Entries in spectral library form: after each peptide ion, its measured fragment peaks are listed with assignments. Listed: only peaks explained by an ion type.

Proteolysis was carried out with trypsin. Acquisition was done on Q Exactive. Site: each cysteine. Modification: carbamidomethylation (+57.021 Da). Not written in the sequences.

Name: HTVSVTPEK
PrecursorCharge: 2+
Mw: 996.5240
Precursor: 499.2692
ms2:
  - [70.0662, 25, "immonium P"]
  - [72.0819, 8, "immonium V"]
  - [84.0818, 55, "immonium K-NH3"]
  - [110.0722, 100, "immonium H"]
  - [129.1032, 61, "y1-H2O+"]
  - [130.0870, 21, "y1-NH3+"]
  - [147.1138, 36, "y1+"]
  - [239.1154, 30, "b2+"]
  - [373.2102, 46, "y3+"]
  - [490.2676, 34, "precursor-H2O++"]
  - [607.3257, 16, "b6-H2O+"]
  - [759.4340, 13, "y7+"]
  - [860.4790, 13, "y8+"]
ID confidence: confident, 99%